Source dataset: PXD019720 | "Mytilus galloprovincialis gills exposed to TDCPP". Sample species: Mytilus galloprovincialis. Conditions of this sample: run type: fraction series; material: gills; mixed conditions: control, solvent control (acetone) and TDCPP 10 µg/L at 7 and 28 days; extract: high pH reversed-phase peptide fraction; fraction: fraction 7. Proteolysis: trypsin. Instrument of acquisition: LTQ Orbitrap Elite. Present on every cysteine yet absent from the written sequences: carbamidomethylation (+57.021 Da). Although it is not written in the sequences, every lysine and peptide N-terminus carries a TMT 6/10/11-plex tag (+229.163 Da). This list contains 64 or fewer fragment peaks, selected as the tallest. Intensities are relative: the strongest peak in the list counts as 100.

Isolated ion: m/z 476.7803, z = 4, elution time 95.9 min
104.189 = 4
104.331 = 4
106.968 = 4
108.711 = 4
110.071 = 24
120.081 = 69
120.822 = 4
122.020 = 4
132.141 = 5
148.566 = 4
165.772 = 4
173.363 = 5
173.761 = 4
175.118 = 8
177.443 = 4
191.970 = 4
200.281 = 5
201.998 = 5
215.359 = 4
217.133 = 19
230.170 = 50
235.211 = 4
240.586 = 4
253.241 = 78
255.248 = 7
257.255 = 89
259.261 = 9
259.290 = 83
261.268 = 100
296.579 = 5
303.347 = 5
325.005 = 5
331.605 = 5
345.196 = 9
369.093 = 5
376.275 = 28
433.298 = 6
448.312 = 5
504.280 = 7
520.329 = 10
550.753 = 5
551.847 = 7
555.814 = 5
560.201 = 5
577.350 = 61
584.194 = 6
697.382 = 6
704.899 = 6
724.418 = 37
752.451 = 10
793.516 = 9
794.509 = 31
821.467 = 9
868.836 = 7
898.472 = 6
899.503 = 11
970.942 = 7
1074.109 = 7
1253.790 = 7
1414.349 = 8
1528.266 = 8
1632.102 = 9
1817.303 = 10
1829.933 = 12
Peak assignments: 376.275 y1 +K; 433.298 y2 +G; 520.329 y3 +S; 577.350 y4 +G; 724.418 y5 +F; 821.467 y6 +P; 345.196 b1 +D; 110.071 imm H; 120.081 imm F; 230.170 intact tag
Top candidate: DKPHFPFGSGK (confidence 0.99)
Elemental formula: C81[13C]12H141N18[15N]3O21
Monoisotopic mass: 1903.0925 Da
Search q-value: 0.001
Neutral mass: 1903.092 Da